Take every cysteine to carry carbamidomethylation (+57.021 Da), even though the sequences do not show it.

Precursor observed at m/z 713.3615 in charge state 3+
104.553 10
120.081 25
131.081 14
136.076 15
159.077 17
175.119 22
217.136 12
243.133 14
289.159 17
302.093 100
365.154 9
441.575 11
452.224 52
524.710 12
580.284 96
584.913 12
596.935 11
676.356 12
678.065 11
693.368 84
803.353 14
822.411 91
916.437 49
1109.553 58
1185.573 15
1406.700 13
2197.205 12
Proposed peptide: SATDNAKDIISSLELQYNR
Probability: 0.99
Modifications: none; Chemical formula: C90H148N26O34; Precursor error: -1.1 ppm; From protein: ATP synthase gamma chain (atpG, A0A3S6QPK7); Protein positions: 281-299; Organism: Liquorilactobacillus hordei; Neutral mass: 2137.063 Da; Order taken from the database: S1-A2, T3-D8, S11-L13
Explained peaks:
175.119 y1 +R
289.159 y2 +N
452.224 y3 +Y
580.284 y4 +Q
693.368 y5 +L
822.411 y6 +E
1109.553 y9 +SSL
159.077 b2 +SA
803.353 b8
916.437 b9 +I
1185.573 b12-H2O
131.081 a2
243.133 int LE
136.076 immonium Y

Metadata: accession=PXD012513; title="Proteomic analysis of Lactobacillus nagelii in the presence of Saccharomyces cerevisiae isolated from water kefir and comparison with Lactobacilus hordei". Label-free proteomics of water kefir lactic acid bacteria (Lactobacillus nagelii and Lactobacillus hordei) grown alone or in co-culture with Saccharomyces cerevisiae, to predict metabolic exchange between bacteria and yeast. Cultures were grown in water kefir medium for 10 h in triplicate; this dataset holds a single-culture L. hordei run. Sample details: organism: Liquorilactobacillus hordei; strain: TMW 1.1822; material: whole culture cells; treatment: none (single culture); time: 10 hour; medium: water kefir medium. The digestion used trypsin. Setup: Q Exactive HF, HCD.